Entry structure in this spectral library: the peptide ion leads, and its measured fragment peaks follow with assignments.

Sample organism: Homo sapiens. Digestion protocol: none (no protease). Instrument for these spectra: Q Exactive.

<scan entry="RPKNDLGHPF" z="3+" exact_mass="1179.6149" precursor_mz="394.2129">
<mz_values>120.0772 129.1022 132.1015 157.1085 167.0928 195.0878 195.1131 201.1231 217.1326 219.1335 254.1613 263.1389 271.1874 308.1718 357.2157 374.6947 382.2559 423.1975 436.7474 450.7432 457.2192 479.2744 496.2983 497.2855 537.2418 570.3041 576.2919 594.3010 611.3265 679.3862 685.3307 696.4239 703.3732 724.4124 734.4045 753.4443 762.3883 763.4024 781.4319 805.4060 816.4465 818.5172 831.4608 859.4465 873.4713 890.4954 901.4662 918.4889 935.6013 946.5690 963.5974 987.5616 1005.6062 1009.5890 1022.6295 1025.6260 1033.5503 1033.5989 1050.6327 1068.6495 1122.6729 1134.6125 1164.7065 1181.7273</mz_values>
<intensity_values>4.0 2.4 1.9 2.2 3.3 6.8 1.6 2.2 1.8 1.7 12.0 58.8 2.0 7.0 3.7 1.6 9.0 4.7 2.5 3.0 11.2 7.5 6.9 2.8 1.7 6.3 3.1 11.1 22.2 3.3 4.5 9.7 16.8 2.2 1.6 2.5 1.7 2.4 13.4 4.3 5.0 3.7 3.5 2.4 15.2 78.3 11.1 45.9 2.2 6.6 7.4 2.0 2.9 4.4 3.1 2.3 5.4 6.4 7.6 43.9 11.5 3.7 6.9 100.0</intensity_values>
<assignment>"" "" "" "" "" "" "" "" "" "" "b2+" "y2+" "" "int. LGH" "" "" "b3+" "int. DLGH" "" "b8-H2O++" "y4+" "b4-NH3+" "b4+" "" "" "y5+" "" "b5-NH3+" "b5+" "" "y6+" "" "" "b6+" "" "" "" "" "b7+" "" "" "" "" "" "" "a8+" "b8-NH3+" "b8+" "" "" "" "" "" "" "" "" "" "" "" "" "" "" "" ""</assignment>
</scan>
Chance of being right: 0.99